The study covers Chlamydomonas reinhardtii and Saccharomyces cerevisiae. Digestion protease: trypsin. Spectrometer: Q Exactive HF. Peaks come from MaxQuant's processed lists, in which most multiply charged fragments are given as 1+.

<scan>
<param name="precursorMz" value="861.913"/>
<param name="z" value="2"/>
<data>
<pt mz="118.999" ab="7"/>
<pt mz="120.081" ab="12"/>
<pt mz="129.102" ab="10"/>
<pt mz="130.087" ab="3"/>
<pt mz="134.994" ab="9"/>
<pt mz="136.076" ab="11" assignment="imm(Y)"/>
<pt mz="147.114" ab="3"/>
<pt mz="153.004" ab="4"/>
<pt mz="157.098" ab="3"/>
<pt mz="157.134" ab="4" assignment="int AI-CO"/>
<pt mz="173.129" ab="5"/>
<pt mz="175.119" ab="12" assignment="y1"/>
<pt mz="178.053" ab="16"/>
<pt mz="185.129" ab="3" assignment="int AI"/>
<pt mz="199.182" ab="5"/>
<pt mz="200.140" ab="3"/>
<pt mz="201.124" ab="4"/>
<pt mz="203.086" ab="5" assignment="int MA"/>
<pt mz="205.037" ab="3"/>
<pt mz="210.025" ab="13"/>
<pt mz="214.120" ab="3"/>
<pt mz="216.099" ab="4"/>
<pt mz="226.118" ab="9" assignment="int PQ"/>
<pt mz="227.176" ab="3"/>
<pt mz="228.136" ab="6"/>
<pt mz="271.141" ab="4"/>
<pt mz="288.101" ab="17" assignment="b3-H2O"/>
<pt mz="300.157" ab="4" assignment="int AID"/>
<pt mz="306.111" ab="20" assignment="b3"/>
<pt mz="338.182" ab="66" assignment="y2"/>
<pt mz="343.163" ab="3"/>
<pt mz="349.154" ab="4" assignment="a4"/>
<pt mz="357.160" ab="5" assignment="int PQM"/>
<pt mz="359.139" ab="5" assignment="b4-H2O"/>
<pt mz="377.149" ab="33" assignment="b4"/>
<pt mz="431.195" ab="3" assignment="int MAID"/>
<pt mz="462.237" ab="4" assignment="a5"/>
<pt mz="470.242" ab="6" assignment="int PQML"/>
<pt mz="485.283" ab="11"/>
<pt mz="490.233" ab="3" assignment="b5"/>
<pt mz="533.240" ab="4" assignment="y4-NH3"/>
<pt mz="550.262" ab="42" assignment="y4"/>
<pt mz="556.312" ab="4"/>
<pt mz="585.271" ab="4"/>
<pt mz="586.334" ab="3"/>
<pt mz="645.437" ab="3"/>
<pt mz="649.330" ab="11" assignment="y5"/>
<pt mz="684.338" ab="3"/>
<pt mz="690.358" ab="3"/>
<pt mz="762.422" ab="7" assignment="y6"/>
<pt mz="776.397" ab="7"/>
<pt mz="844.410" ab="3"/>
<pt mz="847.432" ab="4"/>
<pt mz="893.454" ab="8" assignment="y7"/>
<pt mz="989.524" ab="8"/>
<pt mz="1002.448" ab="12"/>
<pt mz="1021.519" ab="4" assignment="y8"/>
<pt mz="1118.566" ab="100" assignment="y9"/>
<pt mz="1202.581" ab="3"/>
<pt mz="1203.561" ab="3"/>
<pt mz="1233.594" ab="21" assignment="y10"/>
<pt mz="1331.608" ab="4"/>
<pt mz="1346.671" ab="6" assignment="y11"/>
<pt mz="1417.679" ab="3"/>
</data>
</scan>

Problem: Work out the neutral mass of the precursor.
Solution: The calculation (m/z − 1.00728) × 2 returns 1721.811 Da.

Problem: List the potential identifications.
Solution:
1. SSMAIDPQMLVPDYR | 99%

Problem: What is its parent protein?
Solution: GTPase-activating protein BEM2/IPL2 (BEM2, P39960, Saccharomyces cerevisiae), residues 306 to 320.

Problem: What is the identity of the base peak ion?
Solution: The peak at m/z 1118.566 is the ion y9, which here means the last 9 residues (PQMLVPDYR), charge 1+.

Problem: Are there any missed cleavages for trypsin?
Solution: The peptide contains none.